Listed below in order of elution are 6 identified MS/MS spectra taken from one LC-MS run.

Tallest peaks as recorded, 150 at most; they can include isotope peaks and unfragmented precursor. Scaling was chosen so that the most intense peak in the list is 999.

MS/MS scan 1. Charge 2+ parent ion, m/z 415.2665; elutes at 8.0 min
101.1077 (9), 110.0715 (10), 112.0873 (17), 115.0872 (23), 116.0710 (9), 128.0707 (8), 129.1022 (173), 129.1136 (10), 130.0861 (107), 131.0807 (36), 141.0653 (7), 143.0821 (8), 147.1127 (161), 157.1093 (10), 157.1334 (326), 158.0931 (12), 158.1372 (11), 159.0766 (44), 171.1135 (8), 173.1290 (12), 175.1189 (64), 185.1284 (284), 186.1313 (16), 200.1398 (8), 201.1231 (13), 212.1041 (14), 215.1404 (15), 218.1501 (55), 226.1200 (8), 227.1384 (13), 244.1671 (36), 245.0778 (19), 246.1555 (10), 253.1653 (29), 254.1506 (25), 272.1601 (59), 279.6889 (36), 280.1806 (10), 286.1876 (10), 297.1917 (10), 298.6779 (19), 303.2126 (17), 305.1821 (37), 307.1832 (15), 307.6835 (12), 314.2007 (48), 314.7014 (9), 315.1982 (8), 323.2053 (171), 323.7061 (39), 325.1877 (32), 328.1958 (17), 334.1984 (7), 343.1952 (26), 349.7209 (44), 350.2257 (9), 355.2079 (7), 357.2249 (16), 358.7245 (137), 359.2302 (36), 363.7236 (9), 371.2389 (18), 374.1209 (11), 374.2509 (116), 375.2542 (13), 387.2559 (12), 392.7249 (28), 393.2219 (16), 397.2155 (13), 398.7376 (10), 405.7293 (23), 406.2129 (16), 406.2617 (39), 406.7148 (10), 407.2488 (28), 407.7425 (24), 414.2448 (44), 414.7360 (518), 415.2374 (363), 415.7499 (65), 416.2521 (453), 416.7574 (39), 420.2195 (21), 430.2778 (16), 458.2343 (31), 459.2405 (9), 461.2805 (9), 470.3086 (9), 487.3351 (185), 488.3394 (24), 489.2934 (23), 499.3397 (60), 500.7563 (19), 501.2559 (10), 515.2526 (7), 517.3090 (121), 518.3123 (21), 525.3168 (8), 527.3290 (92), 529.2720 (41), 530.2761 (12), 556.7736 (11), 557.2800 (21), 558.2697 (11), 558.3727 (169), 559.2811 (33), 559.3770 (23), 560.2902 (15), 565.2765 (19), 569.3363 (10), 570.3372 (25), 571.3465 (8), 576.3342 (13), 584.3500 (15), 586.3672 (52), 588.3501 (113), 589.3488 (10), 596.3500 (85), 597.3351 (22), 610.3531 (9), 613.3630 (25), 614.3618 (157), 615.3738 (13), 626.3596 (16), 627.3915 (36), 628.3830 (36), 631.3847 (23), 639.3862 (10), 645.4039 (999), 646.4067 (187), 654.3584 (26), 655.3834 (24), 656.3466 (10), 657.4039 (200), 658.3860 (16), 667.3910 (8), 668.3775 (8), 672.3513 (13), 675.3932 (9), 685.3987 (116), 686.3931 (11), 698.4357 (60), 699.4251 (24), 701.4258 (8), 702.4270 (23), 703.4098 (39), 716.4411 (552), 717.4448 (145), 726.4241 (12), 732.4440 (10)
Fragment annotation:
m/z 645.4039: y6
m/z 716.4411: y7
m/z 157.1334: a2
m/z 185.1284: b2
m/z 646.4067: y6 isotope
m/z 487.3351: y4
m/z 129.1022: y1-H2O
m/z 323.2053: y6 2+
m/z 558.3727: y5
m/z 147.1127: y1
m/z 717.4448: y7 isotope
m/z 358.7245: y7 2+
m/z 374.2509: y3
m/z 130.0861: y1-NH3
m/z 698.4357: y7-H2O
m/z 272.1601: b3
m/z 314.2007: y6-H2O 2+
m/z 349.7209: y7-H2O 2+
m/z 159.0766: int(AS)
m/z 323.7061: y6 2+ isotope
m/z 406.2617: precursor-H2O 2+
m/z 627.3915: y6-H2O
m/z 628.3830: y6-NH3
m/z 131.0807: int(AS-CO)
m/z 279.6889: y5 2+
m/z 325.1877: b4-H2O
m/z 343.1952: b4
m/z 254.1506: b3-H2O
m/z 488.3394: y4 isotope
m/z 559.3770: y5 isotope
m/z 112.0873: imm. R-NH3
m/z 303.2126: y2
m/z 357.2249: y3-NH3
m/z 186.1313: b2 isotope
m/z 375.2542: y3 isotope
m/z 158.1372: a2 isotope
m/z 286.1876: y2-NH3
m/z 129.1136: imm. R
m/z 350.2257: y7-H2O 2+ isotope
m/z 101.1077: imm. K
m/z 314.7014: y6-H2O 2+ isotope
m/z 470.3086: y4-NH3
m/z 141.0653: int(AS-H2O)
Likeliest peptide: IASAIARK
Match probability: 99%
Molecular formula: C36H68N12O10
Explained intensity: 53%
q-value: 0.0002
Order taken from the database: none
Looks chimeric with: RVTGLSAK, 2+, precursor 416.26. Ions: y2 218.1501, y3 305.1821, b4 414.2448, b5 527.3290, y6 576.3342, b6 614.3618, b7 685.3987

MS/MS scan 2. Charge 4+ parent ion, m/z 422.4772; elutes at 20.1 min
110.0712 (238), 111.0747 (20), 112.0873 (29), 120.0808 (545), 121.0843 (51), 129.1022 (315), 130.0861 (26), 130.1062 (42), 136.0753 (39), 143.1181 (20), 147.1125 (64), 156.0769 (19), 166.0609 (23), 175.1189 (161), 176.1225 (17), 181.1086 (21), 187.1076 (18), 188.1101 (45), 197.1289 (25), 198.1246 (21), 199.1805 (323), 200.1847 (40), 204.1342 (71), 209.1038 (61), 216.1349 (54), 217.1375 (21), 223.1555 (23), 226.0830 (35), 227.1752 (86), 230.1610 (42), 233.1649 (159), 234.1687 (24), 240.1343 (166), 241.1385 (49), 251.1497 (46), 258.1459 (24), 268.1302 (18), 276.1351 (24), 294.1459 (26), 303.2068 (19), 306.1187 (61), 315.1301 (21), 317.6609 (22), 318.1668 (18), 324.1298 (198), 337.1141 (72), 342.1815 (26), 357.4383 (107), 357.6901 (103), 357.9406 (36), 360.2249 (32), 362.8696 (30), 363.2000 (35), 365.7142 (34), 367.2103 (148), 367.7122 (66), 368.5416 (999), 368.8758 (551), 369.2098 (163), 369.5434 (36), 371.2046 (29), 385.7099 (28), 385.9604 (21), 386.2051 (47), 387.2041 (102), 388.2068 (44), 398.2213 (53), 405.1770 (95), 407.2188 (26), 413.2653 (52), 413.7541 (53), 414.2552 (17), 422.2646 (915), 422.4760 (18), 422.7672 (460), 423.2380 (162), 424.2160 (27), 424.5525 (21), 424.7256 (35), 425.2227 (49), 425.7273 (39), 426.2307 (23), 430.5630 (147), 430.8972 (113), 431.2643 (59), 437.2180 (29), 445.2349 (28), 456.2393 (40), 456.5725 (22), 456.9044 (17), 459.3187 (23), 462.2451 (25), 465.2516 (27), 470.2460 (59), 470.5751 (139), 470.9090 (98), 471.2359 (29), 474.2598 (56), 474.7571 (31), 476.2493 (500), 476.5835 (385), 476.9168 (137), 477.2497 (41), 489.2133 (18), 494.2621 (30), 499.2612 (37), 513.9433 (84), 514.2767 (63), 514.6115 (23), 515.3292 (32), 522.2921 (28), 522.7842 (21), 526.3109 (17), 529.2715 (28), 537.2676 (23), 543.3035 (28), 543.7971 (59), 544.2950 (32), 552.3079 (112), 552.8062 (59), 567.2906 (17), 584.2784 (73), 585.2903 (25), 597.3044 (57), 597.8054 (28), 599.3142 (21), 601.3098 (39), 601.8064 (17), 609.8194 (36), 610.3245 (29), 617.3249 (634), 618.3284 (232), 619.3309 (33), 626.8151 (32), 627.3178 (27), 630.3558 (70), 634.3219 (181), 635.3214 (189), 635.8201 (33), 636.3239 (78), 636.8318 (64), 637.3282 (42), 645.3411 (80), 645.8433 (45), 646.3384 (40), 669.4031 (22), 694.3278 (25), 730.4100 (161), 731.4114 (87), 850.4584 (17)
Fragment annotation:
m/z 368.5416: y9 3+
m/z 368.8758: y9 3+ isotope
m/z 120.0808: imm. F
m/z 476.2493: y12 3+
m/z 476.5835: y12 3+ isotope
m/z 110.0712: imm. H
m/z 324.1298: int(HAD)
m/z 369.2098: y9 3+ 2nd isotope
m/z 175.1189: y1
m/z 233.1649: a2
m/z 367.2103: y6 2+
m/z 430.5630: y11 3+
m/z 476.9168: y12 3+ 2nd isotope
m/z 430.8972: y11 3+ isotope
m/z 552.3079: y9 2+
m/z 357.4383: y12 4+
m/z 357.6901: y12 4+ isotope
m/z 513.9433: y13 3+
m/z 645.3411: y11 2+
m/z 584.2784: b5
m/z 367.7122: y6 2+ isotope
m/z 514.2767: y13 3+ isotope
m/z 209.1038: int(HA)
m/z 552.8062: y9 2+ isotope
m/z 543.7971: y9-NH3 2+
m/z 398.2213: b3
m/z 121.0843: imm. F isotope
m/z 251.1497: int(LH)
m/z 645.8433: y11 2+ isotope
m/z 477.2497: y12 3+ 3rd isotope
m/z 601.3098: y10-NH3 2+
m/z 357.9406: y12 4+ 2nd isotope
m/z 369.5434: y9 3+ 3rd isotope
m/z 609.8194: y10 2+
m/z 424.7256: y7 2+
m/z 544.2950: y9-NH3 2+ isotope
m/z 494.2621: y8-NH3 2+
m/z 371.2046: int(DVR)
m/z 610.3245: y10 2+ isotope
m/z 112.0873: imm. R-NH3
m/z 543.3035: y9-H2O 2+
m/z 385.7099: y13 4+
m/z 445.2349: y3-NH3
m/z 342.1815: b6 2+
m/z 234.1687: a2 isotope
m/z 223.1555: int(LH-CO)
m/z 514.6115: y13 3+ 2nd isotope
m/z 181.1086: int(HA-CO)
m/z 385.9604: y13 4+ isotope
m/z 111.0747: imm. H isotope
m/z 422.4760: precursor 4+
m/z 176.1225: y1 isotope
m/z 601.8064: y10-NH3 2+ isotope
Likeliest peptide: FLHADVRDASLMRR
Match probability: 99%
Molecular formula: C72H119N25O20S
Explained intensity: 47%
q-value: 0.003
Order taken from the database: A9-R13

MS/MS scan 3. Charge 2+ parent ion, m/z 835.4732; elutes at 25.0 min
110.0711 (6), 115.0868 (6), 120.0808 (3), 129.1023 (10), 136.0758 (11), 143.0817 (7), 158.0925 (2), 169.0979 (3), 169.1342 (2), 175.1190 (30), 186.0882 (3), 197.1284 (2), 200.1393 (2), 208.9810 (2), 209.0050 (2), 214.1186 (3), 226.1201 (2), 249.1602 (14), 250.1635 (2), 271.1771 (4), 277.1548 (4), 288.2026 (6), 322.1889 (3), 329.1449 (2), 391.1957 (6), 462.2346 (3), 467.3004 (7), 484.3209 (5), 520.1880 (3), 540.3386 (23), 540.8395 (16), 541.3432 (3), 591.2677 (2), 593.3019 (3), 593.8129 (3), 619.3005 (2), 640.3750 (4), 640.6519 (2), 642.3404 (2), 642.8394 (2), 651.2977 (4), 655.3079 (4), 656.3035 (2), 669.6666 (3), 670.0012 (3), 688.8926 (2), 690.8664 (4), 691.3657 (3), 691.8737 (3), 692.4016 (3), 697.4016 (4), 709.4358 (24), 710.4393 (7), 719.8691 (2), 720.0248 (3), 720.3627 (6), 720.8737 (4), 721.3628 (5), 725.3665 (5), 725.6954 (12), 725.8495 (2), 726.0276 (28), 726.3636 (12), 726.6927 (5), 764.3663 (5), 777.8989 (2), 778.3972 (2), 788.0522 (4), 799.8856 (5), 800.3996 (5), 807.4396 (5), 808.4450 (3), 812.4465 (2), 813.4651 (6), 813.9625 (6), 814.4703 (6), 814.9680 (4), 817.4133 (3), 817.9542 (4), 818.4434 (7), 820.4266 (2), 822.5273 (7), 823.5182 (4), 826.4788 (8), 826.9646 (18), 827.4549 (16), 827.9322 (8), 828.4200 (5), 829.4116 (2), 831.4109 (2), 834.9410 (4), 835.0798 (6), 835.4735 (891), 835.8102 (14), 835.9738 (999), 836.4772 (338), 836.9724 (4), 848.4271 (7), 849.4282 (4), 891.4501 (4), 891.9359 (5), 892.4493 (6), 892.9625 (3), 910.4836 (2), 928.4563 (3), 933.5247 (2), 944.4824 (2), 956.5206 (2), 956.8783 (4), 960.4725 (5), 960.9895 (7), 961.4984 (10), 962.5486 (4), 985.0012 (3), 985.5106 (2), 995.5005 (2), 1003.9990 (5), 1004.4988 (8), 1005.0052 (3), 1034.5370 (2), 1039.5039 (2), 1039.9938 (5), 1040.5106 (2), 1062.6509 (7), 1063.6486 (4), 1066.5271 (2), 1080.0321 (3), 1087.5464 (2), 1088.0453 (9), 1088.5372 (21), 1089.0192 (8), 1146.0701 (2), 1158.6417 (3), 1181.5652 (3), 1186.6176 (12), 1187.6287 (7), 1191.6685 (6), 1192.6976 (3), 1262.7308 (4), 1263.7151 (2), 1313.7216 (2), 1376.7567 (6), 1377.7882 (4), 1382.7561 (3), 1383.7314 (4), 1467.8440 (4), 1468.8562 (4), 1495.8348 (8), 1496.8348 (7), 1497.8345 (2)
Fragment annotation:
m/z 835.9738: precursor 2+ isotope
m/z 835.4735: precursor 2+
m/z 836.4772: precursor 2+ 2nd isotope
m/z 175.1190: y1
m/z 709.4358: y6
m/z 540.3386: y9 2+
m/z 826.9646: precursor-NH3 2+
m/z 540.8395: y9 2+ isotope
m/z 249.1602: a2
m/z 1186.6176: b10
m/z 136.0758: imm. Y
m/z 961.4984: b8
m/z 1495.8348: b13
m/z 826.4788: precursor-H2O 2+
m/z 467.3004: y4-NH3
m/z 848.4271: b7
m/z 1187.6287: b10 isotope
m/z 822.5273: y7
m/z 1496.8348: b13 isotope
m/z 1062.6509: y9-NH3
m/z 710.4393: y6 isotope
m/z 1376.7567: y12-NH3
m/z 391.1957: b3
m/z 288.2026: y2
m/z 1191.6685: y10-NH3
m/z 484.3209: y4
m/z 277.1548: b2
m/z 836.9724: precursor 2+ 3rd isotope
m/z 1063.6486: y9-NH3 isotope
m/z 1262.7308: y11-NH3
m/z 271.1771: y2-NH3
m/z 849.4282: b7 isotope
m/z 697.4016: y12 2+
m/z 640.3750: y11 2+
m/z 462.2346: b4
m/z 593.8129: b10 2+
m/z 692.4016: y6-NH3
m/z 541.3432: y9 2+ 2nd isotope
m/z 1382.7561: b12
m/z 186.0882: int(NA)
m/z 158.0925: y1-NH3
m/z 591.2677: b5
m/z 169.1342: int(PV-CO)
m/z 944.4824: b8-NH3
m/z 688.8926: y12-NH3 2+
m/z 226.1201: int(PQ)
m/z 820.4266: a7
m/z 642.8394: b11 2+ isotope
m/z 1497.8345: b13 2nd isotope
m/z 197.1284: int(PV)
m/z 831.4109: b7-NH3
m/z 250.1635: a2 isotope
m/z 642.3404: b11 2+
Likeliest peptide: YINAETRIPQPVIR
Match probability: 99%
Molecular formula: C75H124N22O21
Explained intensity: 85%
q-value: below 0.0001
Order taken from the database: Y1-I2, T6-R7, P9-Q10

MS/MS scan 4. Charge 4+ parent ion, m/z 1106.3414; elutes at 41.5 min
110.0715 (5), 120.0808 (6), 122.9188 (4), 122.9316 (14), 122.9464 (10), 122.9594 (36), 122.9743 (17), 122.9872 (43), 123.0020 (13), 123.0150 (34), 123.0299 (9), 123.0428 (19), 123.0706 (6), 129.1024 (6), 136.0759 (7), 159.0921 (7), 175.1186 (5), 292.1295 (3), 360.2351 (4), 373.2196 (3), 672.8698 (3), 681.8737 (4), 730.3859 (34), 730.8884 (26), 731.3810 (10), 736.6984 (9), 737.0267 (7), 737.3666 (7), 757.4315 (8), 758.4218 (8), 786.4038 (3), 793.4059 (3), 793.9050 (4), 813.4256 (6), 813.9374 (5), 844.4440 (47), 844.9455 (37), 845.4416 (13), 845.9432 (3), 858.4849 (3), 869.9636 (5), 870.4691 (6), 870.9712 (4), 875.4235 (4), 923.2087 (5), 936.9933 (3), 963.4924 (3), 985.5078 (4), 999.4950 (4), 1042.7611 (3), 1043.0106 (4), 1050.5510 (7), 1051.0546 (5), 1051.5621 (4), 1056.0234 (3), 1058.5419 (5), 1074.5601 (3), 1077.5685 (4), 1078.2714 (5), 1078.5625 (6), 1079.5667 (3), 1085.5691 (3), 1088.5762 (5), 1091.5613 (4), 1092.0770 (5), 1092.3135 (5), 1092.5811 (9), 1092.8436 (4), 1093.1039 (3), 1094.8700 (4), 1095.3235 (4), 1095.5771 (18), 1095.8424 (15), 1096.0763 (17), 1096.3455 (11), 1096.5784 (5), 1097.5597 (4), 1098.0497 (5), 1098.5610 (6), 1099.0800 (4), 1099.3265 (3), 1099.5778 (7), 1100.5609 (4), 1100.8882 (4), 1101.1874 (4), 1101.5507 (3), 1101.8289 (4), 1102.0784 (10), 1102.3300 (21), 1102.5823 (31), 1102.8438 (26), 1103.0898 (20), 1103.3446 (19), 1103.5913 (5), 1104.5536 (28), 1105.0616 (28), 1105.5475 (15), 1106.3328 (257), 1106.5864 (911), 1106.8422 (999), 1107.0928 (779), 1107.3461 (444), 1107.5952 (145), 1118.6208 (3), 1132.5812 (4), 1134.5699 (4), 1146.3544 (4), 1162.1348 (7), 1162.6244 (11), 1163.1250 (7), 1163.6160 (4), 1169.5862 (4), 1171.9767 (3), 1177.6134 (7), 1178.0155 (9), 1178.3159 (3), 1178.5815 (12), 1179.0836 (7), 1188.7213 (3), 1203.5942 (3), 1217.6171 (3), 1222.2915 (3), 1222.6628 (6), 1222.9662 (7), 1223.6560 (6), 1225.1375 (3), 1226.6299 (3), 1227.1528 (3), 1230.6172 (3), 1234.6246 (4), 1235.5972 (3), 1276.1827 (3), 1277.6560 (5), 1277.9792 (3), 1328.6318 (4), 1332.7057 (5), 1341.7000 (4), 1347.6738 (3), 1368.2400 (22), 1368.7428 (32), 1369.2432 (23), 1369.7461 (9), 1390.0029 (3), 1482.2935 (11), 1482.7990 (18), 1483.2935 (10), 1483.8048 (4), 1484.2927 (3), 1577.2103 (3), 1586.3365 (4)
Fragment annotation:
m/z 1106.8422: precursor 4+ 2nd isotope
m/z 1106.5864: precursor 4+ isotope
m/z 1107.0928: precursor 4+ 3rd isotope
m/z 1106.3328: precursor 4+
m/z 844.4440: b15 2+
m/z 844.9455: b15 2+ isotope
m/z 730.3859: b13 2+
m/z 1368.7428: y25 2+ isotope
m/z 1102.5823: precursor-NH3 4+ 2nd isotope
m/z 730.8884: b13 2+ isotope
m/z 1369.2432: y25 2+ 2nd isotope
m/z 1368.2400: y25 2+
m/z 1102.3300: precursor-NH3 4+ isotope
m/z 1482.7990: y27 2+ isotope
m/z 845.4416: b15 2+ 2nd isotope
m/z 1482.2935: y27 2+
m/z 1102.0784: precursor-NH3 4+
m/z 1483.2935: y27 2+ 2nd isotope
m/z 1369.7461: y25 2+ 3rd isotope
m/z 758.4218: y7
m/z 1099.5778: b20 2+ isotope
m/z 136.0759: imm. Y
m/z 1050.5510: b19 2+
m/z 1162.1348: y21 2+
m/z 120.0808: imm. F
m/z 175.1186: y1
m/z 1051.0546: b19 2+ isotope
m/z 1332.7057: y24 2+
m/z 110.0715: imm. H
m/z 1088.5762: y39 4+
m/z 1051.5621: b19 2+ 2nd isotope
m/z 1099.0800: b20 2+
m/z 1483.8048: y27 2+ 3rd isotope
m/z 1101.8289: precursor-H2O 4+
m/z 1276.1827: y23 2+
m/z 786.4038: b8-H2O
m/z 1222.2915: b33 3+
m/z 672.8698: b12 2+
m/z 845.9432: b15 2+ 3rd isotope
m/z 1217.6171: y22-H2O 2+
m/z 373.2196: y3
m/z 1226.6299: y22 2+
Likeliest peptide: AALQGSYIVRREDIDAIVEPVLMHRVVTNFAAESQGITPR
Match probability: 90%
Molecular formula: C194H317N57O59S
Explained intensity: 71%
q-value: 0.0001
Order taken from the database: A2-E12, I14-D15, V21-E33, S34-I37, T38-P39

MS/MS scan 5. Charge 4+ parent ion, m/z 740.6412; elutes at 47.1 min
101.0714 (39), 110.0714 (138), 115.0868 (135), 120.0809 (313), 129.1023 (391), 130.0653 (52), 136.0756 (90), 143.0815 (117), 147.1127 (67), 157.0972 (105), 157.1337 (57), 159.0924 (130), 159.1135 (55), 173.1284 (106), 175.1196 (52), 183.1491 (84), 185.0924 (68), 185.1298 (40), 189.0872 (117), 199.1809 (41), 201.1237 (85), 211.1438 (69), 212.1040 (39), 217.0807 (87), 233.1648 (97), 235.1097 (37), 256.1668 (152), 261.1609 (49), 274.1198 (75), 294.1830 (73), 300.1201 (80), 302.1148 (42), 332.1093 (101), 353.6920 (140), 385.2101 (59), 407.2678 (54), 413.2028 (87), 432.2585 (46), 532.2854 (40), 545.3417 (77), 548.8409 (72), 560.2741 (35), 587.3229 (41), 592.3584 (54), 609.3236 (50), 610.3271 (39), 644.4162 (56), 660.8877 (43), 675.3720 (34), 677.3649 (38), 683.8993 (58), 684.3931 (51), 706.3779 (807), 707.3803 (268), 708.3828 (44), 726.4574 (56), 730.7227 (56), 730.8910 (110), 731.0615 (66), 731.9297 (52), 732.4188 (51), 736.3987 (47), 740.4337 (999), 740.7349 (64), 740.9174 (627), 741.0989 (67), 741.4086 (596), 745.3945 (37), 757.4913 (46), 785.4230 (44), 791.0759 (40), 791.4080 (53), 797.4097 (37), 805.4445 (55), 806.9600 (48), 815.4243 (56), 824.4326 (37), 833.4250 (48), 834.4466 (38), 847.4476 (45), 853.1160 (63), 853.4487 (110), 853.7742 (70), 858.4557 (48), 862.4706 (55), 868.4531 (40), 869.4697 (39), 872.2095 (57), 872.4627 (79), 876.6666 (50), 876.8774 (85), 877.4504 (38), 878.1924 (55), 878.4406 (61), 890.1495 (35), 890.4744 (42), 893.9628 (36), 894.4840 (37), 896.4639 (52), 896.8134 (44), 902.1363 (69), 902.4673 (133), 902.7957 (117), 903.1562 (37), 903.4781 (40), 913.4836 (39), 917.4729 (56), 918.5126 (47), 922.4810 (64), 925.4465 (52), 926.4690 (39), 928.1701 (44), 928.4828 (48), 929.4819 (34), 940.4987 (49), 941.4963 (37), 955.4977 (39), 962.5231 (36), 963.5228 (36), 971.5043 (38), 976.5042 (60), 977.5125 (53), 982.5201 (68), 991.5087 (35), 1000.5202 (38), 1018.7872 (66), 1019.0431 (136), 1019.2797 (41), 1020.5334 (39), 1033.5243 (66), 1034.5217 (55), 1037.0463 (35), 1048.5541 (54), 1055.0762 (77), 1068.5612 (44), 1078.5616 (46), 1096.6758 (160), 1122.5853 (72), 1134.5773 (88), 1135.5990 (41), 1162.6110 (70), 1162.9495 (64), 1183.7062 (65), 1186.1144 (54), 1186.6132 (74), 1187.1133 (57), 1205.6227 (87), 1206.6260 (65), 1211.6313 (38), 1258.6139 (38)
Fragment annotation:
m/z 706.3779: y6
m/z 129.1023: y1-H2O
m/z 120.0809: imm. F
m/z 707.3803: y6 isotope
m/z 256.1668: b3
m/z 353.6920: y6 2+
m/z 115.0868: a2
m/z 902.4673: y25 3+ isotope
m/z 159.0924: imm. W
m/z 902.7957: y25 3+ 2nd isotope
m/z 143.0815: b2
m/z 853.4487: y24 3+ isotope
m/z 136.0756: imm. Y
m/z 1134.5773: y11
m/z 1205.6227: y12
m/z 413.2028: int(PSDI)
m/z 300.1201: int(PSD)
m/z 1186.6132: y22 2+ isotope
m/z 294.1830: y2
m/z 902.1363: y25 3+
m/z 147.1127: y1
m/z 1033.5243: y10
m/z 1206.6260: y12 isotope
m/z 853.1160: y24 3+
m/z 976.5042: y9
m/z 1187.1133: y22 2+ 2nd isotope
m/z 862.4706: y8
m/z 1034.5217: y10 isotope
m/z 805.4445: y7
m/z 407.2678: y3
m/z 1186.1144: y22 2+
m/z 1048.5541: y19 2+
m/z 977.5125: y9 isotope
m/z 791.4080: y22 3+ isotope
m/z 609.3236: y5
m/z 736.3987: precursor-NH3 4+
m/z 708.3828: y6 2nd isotope
m/z 791.0759: y22 3+
m/z 955.4977: b18-NH3 2+
m/z 869.4697: b16-NH3 2+
m/z 610.3271: y5 isotope
m/z 913.4836: b17 2+
m/z 963.5228: y27 3+
m/z 962.5231: y17 2+
m/z 560.2741: int(PSDIF)
Likeliest peptide: AAIFSVGAFGDKWYKIATGNGVPSDIFK
Match probability: 99%
Molecular formula: C140H207N33O38
Explained intensity: 37%
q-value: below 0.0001
Order taken from the database: S5-V6, G7-F9, G10-D11, K12-I16, S24-D25

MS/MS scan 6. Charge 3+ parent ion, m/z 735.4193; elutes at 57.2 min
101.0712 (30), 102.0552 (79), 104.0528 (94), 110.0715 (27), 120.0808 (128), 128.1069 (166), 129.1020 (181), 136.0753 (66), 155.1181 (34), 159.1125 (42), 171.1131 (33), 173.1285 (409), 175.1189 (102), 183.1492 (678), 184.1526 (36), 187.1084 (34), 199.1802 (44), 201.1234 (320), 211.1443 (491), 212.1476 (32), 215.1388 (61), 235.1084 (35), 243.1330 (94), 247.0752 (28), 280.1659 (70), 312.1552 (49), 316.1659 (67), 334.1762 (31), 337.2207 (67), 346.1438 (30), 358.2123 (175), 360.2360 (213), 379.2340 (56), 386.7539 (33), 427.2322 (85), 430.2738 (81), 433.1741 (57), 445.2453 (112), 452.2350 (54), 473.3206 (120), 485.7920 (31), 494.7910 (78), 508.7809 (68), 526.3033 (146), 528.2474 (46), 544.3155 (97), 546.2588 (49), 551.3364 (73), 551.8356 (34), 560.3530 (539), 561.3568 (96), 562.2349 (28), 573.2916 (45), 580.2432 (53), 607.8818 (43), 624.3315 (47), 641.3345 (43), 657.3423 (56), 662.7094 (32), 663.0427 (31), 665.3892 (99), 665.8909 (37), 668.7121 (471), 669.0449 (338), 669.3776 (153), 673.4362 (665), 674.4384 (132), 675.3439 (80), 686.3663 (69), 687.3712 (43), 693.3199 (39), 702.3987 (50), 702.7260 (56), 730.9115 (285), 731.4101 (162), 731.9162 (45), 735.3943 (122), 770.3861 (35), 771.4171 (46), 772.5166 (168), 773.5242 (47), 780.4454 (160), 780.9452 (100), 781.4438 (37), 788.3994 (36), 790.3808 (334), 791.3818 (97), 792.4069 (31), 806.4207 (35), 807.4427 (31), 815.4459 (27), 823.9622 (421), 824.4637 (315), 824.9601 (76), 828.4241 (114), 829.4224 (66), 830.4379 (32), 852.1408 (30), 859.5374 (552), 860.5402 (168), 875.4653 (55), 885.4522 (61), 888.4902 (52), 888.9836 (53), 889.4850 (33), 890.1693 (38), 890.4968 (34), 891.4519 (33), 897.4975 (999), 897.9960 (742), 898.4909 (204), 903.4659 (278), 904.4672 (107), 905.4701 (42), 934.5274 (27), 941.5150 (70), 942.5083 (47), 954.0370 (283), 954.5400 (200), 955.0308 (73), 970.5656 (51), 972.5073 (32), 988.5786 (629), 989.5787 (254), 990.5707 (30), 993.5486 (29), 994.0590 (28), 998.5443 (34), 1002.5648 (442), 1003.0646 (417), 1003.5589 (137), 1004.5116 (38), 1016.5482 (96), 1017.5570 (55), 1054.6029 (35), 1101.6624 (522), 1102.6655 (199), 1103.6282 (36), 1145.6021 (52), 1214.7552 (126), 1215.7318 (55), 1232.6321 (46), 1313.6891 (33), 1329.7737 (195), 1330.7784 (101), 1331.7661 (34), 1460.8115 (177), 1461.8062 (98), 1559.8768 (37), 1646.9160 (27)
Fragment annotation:
m/z 897.4975: y16 2+
m/z 897.9960: y16 2+ isotope
m/z 183.1492: int(PL-CO)
m/z 673.4362: y6
m/z 988.5786: y9
m/z 859.5374: y8
m/z 560.3530: y5
m/z 1101.6624: y10
m/z 211.1443: int(PL)
m/z 668.7121: y18 3+
m/z 1002.5648: y18 2+
m/z 823.9622: y15 2+
m/z 1003.0646: y18 2+ isotope
m/z 173.1285: a2
m/z 669.0449: y18 3+ isotope
m/z 201.1234: b2
m/z 824.4637: y15 2+ isotope
m/z 730.9115: y13 2+
m/z 954.0370: y17 2+
m/z 989.5787: y9 isotope
m/z 360.2360: y3
m/z 898.4909: y16 2+ 2nd isotope
m/z 954.5400: y17 2+ isotope
m/z 1102.6655: y10 isotope
m/z 1329.7737: y12
m/z 1460.8115: y13
m/z 358.2123: int(PLF)
m/z 860.5402: y8 isotope
m/z 731.4101: y13 2+ isotope
m/z 780.4454: y14 2+
m/z 669.3776: y18 3+ 2nd isotope
m/z 1003.5589: y18 2+ 2nd isotope
m/z 674.4384: y6 isotope
m/z 120.0808: imm. F
m/z 1214.7552: y11
m/z 473.3206: y4
m/z 445.2453: int(PLFS)
m/z 175.1189: y1
m/z 1330.7784: y12 isotope
m/z 780.9452: y14 2+ isotope
m/z 665.3892: y12 2+
m/z 1461.8062: y13 isotope
m/z 544.3155: int(PLFSV)
m/z 561.3568: y5 isotope
m/z 104.0528: imm. M
m/z 243.1330: int(LE)
m/z 430.2738: y8 2+
m/z 102.0552: imm. E
m/z 494.7910: y9 2+
m/z 824.9601: y15 2+ 2nd isotope
m/z 551.3364: y10 2+
m/z 280.1659: b3-H2O
m/z 337.2207: y6 2+
m/z 316.1659: int(FSV-H2O)
m/z 215.1388: int(LE-CO)
m/z 433.1741: int(SVMD)
m/z 875.4653: b8
m/z 888.4902: y16-H2O 2+
m/z 970.5656: y9-H2O
m/z 702.3987: y19 3+
m/z 731.9162: y13 2+ 2nd isotope
m/z 607.8818: y11 2+
m/z 159.1125: int(SV-CO)
m/z 665.8909: y12 2+ isotope
m/z 781.4438: y14 2+ 2nd isotope
m/z 1559.8768: y14
m/z 184.1526: int(PL-CO) isotope
m/z 235.1084: int(FS)
m/z 187.1084: int(SV)
m/z 551.8356: y10 2+ isotope
m/z 171.1131: int(IG)
m/z 386.7539: y7 2+
m/z 212.1476: int(PL) isotope
m/z 485.7920: y9-H2O 2+
m/z 334.1762: int(FSV)
m/z 346.1438: int(VMD)
m/z 993.5486: y18-H2O 2+
m/z 247.0752: int(MD)
m/z 994.0590: y18-H2O 2+ isotope
m/z 815.4459: y15-NH3 2+
m/z 1646.9160: y15
Likeliest peptide: VTPLFSVMDILESVISIGKR
Match probability: 99%
Molecular formula: C100H170N24O29S
Explained intensity: 77%
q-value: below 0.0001
Order taken from the database: G18-K19

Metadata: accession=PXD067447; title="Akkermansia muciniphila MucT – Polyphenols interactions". The specimen is from Akkermansia muciniphila ATCC BAA-835. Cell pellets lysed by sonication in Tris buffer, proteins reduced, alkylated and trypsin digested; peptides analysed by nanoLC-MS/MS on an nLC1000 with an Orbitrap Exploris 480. Sample details: strain: MucT (ATCC BAA-835); material: cells; medium: basal medium; treatment: vehicle control; time: 12 h. Digestion: trypsin. Instrument = Orbitrap Exploris 480; fragmentation = HCD.